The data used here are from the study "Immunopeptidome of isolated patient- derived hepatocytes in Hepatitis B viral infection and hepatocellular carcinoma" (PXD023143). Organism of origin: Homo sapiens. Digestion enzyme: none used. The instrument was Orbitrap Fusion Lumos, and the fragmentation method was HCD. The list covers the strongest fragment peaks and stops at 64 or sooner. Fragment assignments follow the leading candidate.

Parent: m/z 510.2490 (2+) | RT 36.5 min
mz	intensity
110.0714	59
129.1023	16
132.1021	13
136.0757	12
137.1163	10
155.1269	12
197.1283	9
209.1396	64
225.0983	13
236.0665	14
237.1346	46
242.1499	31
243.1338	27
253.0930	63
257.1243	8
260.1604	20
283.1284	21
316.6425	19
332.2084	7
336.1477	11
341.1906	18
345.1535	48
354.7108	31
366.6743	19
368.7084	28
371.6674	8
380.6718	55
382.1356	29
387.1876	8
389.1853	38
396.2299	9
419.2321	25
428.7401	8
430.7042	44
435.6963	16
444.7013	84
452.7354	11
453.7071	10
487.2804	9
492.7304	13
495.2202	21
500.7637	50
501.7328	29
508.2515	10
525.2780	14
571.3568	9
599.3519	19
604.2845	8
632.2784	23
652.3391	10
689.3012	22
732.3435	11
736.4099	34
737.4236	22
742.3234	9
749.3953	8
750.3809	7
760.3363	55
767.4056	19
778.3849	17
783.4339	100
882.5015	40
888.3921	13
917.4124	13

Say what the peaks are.
y1 +L at 132.1021, y2 +Q at 260.1604, y5 +HGA at 525.2780, y7 +EL at 767.4056, y8(2+) +H at 452.7354, b2 +DH at 253.0930, b3 +E at 382.1356, b4 +L at 495.2202, b5 +H at 632.2784, b5(2+) at 316.6425, b6 +G at 689.3012, b6(2+) at 345.1535, b7 +A at 760.3363, b7(2+) at 380.6718, b8 +Q at 888.3921, b8(2+) at 444.7013, y2-H2O at 242.1499, y2-NH3 at 243.1338, y5-NH3 at 508.2515, y7-H2O at 749.3953, y7-NH3 at 750.3809, b6-H2O(2+) at 336.1477, b7-H2O at 742.3234, b7-H2O(2+) at 371.6674, b8-H2O(2+) at 435.6963, a2 at 225.0983, a5 at 604.2845, a7 at 732.3435, parent-NH3(2+) at 501.7328, internal GAQ at 257.1243, immonium H at 110.0714

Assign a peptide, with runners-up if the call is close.
DHELHGAQL
Posterior probability: 0.99